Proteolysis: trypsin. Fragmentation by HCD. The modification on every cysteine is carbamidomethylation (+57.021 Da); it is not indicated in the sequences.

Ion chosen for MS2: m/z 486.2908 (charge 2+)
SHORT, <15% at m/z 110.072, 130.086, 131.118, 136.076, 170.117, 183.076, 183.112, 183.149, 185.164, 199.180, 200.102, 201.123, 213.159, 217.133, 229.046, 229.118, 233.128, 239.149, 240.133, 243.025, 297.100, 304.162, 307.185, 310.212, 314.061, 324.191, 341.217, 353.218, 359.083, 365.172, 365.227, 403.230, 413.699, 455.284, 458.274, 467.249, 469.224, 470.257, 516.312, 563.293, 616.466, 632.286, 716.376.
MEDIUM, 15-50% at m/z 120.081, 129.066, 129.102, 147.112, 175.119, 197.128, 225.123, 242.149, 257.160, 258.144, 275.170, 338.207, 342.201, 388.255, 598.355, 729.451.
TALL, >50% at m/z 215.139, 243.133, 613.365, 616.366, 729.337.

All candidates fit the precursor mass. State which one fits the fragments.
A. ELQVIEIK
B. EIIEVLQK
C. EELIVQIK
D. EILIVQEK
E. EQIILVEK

B
Match counts for b and y ions: 5 for A, 7 for B, 2 for C, 5 for D and 1 for E.

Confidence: firm, 99%
Fragment matches:
m/z 147.11: y1
m/z 275.17: y2
m/z 388.26: y3
m/z 616.37: y5
m/z 729.45: y6
m/z 365.23: y6 2+
m/z 243.13: b2
m/z 129.10: y1-H2O
m/z 130.09: y1-NH3
m/z 257.16: y2-H2O
m/z 258.14: y2-NH3
m/z 598.36: y5-H2O
m/z 225.12: b2-H2O
m/z 338.21: b3-H2O
m/z 467.25: b4-H2O
m/z 215.14: a2
m/z 185.16: VL-CO internal
m/z 201.12: EV-CO internal
m/z 213.16: VL internal
m/z 229.12: EV internal
m/z 242.15: LQ internal
m/z 324.19: IEV-H2O internal
m/z 341.22: VLQ internal
m/z 342.20: IEV internal
m/z 455.28: IIEV internal
m/z 470.26: EVLQ internal